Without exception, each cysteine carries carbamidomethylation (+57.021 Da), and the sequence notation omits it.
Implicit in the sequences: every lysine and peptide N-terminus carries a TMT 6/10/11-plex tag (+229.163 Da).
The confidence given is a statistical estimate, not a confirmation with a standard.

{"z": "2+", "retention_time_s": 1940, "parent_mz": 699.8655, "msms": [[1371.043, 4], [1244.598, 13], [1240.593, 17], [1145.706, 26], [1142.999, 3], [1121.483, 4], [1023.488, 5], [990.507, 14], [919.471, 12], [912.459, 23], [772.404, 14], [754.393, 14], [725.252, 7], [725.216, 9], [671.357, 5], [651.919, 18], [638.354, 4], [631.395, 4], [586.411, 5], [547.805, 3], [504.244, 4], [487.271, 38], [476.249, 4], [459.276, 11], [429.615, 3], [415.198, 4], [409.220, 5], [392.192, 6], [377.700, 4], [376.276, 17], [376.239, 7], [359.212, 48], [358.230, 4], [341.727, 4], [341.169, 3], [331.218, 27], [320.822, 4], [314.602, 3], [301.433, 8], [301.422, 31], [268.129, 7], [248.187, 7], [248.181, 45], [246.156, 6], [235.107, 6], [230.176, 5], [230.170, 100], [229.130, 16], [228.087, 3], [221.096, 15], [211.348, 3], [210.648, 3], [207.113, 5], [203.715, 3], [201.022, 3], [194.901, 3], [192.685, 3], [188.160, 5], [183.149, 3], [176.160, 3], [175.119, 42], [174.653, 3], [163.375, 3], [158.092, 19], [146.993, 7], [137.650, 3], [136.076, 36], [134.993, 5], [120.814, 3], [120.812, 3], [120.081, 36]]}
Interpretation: EQPSTFAYAR (prob. 99%)
Modified residues: only the fixed ones; Formula: C60[13C]4H96N15[15N]O19; Calculated mass: 1397.7142 Da; Share of listed intensity explained: 58%; Bond coverage: 8 of 9; Source protein: Mitochondrial 2-oxodicarboxylate carrier (Slc25a21, Q8BZ09); Protein's organism: Mus musculus; Residues whose order the peaks leave open: P3-S4
Peak annotations:
mz,ion
120.081,Imm-F
136.076,Imm-Y
158.092,y1-NH3
175.119,y1
207.113,int(AY-CO)
229.130,y2-NH3
230.170,tag ion
235.107,int(AY)
246.156,y2
331.218,a1
359.212,b1
392.192,y3-NH3
409.220,y3
459.276,a2
487.271,b2
504.244,int(PSTFA)
671.357,b4
754.393,b5-H2O
772.404,b5
912.459,y8
919.471,b6
990.507,b7
1023.488,y9-NH3

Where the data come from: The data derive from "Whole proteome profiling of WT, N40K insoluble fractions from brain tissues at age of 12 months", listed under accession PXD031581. The sample was obtained from Mus musculus. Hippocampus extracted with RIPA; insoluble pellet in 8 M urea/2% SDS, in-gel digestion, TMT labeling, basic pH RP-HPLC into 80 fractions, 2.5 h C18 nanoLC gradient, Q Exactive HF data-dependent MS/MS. Sample conditions: run type: fraction series; material: hippocampus; time: 12 months of age; extract: RIPA-insoluble fraction (8 M urea, 2% SDS); tmt mix: wild type and N40K transgenic; fraction: 30. Protease: trypsin. Acquired on Q Exactive HF with HCD.